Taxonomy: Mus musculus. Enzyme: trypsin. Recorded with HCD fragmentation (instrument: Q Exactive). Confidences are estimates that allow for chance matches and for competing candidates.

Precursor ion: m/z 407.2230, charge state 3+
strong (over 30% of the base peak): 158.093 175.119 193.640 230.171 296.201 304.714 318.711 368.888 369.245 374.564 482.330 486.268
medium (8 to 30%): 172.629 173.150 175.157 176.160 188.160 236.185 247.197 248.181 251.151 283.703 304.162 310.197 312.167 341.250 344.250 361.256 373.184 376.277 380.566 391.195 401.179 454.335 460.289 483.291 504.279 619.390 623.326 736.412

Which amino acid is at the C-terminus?
Arginine, written R.

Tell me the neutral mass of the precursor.
In daltons, 1218.647, from (m/z − 1.00728) × 3.

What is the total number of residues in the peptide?
The peptide has 7 residues.

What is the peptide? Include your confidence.
- [TMT6plex]-RLHLS[Phospho]ER, confident, 99%

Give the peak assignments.
ion	m/z
tag ion	230.171
y4-H3PO4	486.268
y1	175.119
b2-NH3	482.330
precursor-H3PO4 3+	374.564
b3 2+	318.711
b1 2+	193.640
y1-NH3	158.093
internal LH	251.151
y3-H3PO4	373.184
b3-NH3 2+	310.197
y5-H3PO4	623.326
y5-H3PO4 2+	312.167
b3-NH3	619.390
y6-H3PO4	736.412
y2	304.162

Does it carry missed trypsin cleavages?
1; cleavage was missed after R1.

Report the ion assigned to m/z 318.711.
Identity of m/z 318.711: b3 2+ - the first 3 residues (RLH), charge 2+.

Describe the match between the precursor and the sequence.
Error in ppm: +2.8 (calculated m/z 407.2218).

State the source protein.
Microtubule-associated serine/threonine-protein kinase 3 (Mast3, Q3U214), residues 1269 to 1275.